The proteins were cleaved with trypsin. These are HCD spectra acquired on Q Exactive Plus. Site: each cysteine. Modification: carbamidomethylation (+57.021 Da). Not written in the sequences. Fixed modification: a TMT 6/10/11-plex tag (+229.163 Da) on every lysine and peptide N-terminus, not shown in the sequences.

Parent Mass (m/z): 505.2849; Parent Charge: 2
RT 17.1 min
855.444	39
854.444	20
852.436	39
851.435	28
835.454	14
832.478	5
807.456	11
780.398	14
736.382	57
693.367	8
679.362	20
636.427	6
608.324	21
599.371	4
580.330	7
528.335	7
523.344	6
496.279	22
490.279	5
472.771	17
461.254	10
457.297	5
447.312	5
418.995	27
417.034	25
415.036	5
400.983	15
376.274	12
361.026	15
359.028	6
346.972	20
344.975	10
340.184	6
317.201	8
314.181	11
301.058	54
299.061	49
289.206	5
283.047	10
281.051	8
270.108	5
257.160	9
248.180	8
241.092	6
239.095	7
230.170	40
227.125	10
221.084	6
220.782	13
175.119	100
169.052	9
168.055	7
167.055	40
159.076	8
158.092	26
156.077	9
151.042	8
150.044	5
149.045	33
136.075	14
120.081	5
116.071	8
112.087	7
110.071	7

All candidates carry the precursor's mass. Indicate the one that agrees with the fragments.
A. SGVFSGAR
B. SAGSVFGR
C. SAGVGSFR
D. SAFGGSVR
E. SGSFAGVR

Option E.

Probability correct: 0.99
Peak identities: 112.09 is Imm-R-NH3, 120.08 is Imm-F, 158.09 is y1-NH3, 175.12 is y1, 230.17 is cleaved tag, 257.16 is y2-NH3, 289.21 is a1, 314.18 is y3-NH3, 317.20 is b1, 461.25 is b3, 496.28 is p-H2O++, 580.33 is a4, 608.32 is b4, 679.36 is b5, 693.37 is y7, 736.38 is b6, 807.46 is a7, 835.45 is b7